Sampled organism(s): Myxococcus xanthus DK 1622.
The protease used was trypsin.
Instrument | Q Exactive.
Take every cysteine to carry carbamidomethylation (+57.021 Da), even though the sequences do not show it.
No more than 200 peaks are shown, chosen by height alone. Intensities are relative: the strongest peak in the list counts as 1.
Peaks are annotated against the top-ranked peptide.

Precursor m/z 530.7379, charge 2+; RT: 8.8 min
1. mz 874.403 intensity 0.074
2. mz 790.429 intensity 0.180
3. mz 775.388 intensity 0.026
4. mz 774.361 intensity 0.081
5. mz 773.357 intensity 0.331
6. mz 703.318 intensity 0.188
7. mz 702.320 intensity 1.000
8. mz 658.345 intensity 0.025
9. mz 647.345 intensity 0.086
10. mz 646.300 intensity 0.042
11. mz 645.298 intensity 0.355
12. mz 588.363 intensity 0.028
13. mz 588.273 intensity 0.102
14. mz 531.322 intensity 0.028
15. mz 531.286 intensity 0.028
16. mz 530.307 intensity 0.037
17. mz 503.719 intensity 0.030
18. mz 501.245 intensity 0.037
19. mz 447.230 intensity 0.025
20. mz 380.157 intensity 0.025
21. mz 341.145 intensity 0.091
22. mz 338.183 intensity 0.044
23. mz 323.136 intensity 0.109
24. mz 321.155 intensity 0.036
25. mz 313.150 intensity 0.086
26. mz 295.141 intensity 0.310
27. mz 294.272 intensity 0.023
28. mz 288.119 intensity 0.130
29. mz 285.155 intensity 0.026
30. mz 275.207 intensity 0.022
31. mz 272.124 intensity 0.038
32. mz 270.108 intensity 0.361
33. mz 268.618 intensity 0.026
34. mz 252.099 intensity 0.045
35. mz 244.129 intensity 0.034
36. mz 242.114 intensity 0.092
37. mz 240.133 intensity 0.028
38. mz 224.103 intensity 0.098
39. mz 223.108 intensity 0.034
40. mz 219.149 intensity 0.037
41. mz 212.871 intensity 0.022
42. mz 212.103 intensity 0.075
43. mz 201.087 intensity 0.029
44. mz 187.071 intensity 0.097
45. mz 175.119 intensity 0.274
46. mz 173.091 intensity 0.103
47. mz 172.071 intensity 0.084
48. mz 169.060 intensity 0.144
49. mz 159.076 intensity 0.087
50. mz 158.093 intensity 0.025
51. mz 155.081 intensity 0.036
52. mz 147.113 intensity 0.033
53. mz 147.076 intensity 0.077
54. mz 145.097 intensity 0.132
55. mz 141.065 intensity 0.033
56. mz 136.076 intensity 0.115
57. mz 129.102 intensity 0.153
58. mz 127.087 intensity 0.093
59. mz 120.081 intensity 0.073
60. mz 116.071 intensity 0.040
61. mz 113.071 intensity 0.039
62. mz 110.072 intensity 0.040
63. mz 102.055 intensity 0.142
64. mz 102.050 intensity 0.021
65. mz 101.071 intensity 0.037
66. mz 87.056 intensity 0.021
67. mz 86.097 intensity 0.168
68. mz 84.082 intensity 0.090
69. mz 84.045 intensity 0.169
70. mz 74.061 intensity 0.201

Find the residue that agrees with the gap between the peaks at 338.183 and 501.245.
The residue matching the gap of 163.062 is tyrosine (Y), residue mass 163.063.

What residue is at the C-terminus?
Arginine, symbol R.

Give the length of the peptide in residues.
10 residues.

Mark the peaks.
175.12 y(1), 338.18 y(2), 501.25 y(3), 588.27 y(4), 645.30 y(5), 702.32 y(6), 773.36 y(7), 874.40 y(8), 187.07 b(2), 288.12 b(3), 158.09 y(1)-NH3, 321.16 y(2)-NH3, 169.06 b(2)-H2O, 270.11 b(3)-H2O, 341.15 b(4)-H2O, 102.06 a(1), 159.08 a(2), 145.10 int(TA-CO), 155.08 int(TA-H2O), 173.09 int(TA), 74.06 Imm-T, 84.05 Imm-E-H2O, 136.08 Imm-Y, 646.30 y(5) 13C, 703.32 y(6) 13C, 774.36 y(7) 13C

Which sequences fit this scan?
- EGTAGGSYYR - very high, 99%

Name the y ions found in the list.
y1, y2, y3, y4, y5, y6, y7 and y8.